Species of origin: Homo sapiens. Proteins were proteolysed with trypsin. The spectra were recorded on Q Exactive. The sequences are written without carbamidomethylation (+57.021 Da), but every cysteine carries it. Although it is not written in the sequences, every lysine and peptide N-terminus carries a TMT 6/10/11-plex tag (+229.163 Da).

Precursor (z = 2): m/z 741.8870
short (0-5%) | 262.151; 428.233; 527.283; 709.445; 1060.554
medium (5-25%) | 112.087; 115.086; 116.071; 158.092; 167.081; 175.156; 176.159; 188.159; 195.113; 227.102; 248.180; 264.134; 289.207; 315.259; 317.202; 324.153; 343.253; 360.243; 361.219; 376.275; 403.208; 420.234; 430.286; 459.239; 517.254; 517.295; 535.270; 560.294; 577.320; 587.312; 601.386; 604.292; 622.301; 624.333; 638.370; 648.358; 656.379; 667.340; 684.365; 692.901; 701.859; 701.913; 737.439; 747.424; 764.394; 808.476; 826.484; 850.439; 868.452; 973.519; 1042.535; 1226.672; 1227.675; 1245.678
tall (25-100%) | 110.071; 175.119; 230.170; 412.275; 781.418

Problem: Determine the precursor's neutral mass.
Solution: Subtract 1.00728 from the m/z and multiply the result by 2: 1481.759 Da.

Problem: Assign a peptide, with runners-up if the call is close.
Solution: LS[+79.9663]PEVAPPAHR, probability 0.99

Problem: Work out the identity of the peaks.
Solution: 110.071 -> imm. H, 112.087 -> imm. R-NH3, 158.092 -> y1-NH3, 175.119 -> y1, 230.170 -> intact tag, 315.259 -> a1, 343.253 -> b1, 403.208 -> internal PPAH, 412.275 -> b2-H3PO4, 560.294 -> y5-NH3, 577.320 -> y5, 638.370 -> b4-H3PO4, 648.358 -> y6, 692.901 -> prec-H3PO4++, 737.439 -> b5-H3PO4, 747.424 -> y7, 808.476 -> b6-H3PO4, 973.519 -> y9, 1042.535 -> y10-H3PO4